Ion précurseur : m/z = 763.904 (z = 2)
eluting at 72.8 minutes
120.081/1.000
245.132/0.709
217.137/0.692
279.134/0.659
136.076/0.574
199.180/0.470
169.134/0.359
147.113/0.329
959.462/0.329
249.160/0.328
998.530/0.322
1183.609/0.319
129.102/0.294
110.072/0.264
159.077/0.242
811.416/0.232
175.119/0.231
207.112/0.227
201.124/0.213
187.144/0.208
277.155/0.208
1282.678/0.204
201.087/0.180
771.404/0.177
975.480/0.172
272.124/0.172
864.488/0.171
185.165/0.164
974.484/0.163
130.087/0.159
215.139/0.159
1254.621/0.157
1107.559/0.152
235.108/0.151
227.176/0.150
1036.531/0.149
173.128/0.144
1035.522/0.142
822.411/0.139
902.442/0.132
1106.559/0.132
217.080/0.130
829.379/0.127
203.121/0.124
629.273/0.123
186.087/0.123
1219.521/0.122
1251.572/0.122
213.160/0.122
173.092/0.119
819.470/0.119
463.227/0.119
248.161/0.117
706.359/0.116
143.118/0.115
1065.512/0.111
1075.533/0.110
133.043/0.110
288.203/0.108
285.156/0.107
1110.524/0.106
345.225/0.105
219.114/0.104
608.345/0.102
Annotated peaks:
| m/z | ion |
|---|---|
| 129.102 | y(1)-H2O |
| 130.087 | y(1)-NH3 |
| 136.076 | Y immonium |
| 147.113 | y(1) |
| 217.137 | a(2) |
| 245.132 | b(2) |
| 285.156 | VGQ internal |
| 608.345 | y(5) |
| 771.404 | y(6) |
| 902.442 | b(9)-NH3 |
| 998.530 | y(9) |
| 1183.609 | y(11) |
| 1282.678 | y(12) |
Proposed peptides:
- IMVGQGGIYANYIK (fairly high, 85%)
Modifications: none; Formula: C70H111N17O19S; Calculated mass: 1525.7963 Da; Bonds covered: 6 of 13; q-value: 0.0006; From protein: Acetyl-CoA synthetase (GL50803_0013608, A0A644F3U0); Taxon: Giardia intestinalis; Precursor neutral mass: 1525.793 Da; Cleavage: one end was not made by the enzyme; Residues the ladder does not order: I1-M2, G4-Q5, G6-I8, A10-I13

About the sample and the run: Origin (species): Giardia lamblia ATCC 50803. Experimental condition: material: trophozoite cells; medium: TYI-S-33; strain: WB-C6; genotype: parental, metronidazole sensitive. The peptides result from digestion with trypsin. For these measurements the instrument was Q Exactive Plus and fragmentation was done by HCD.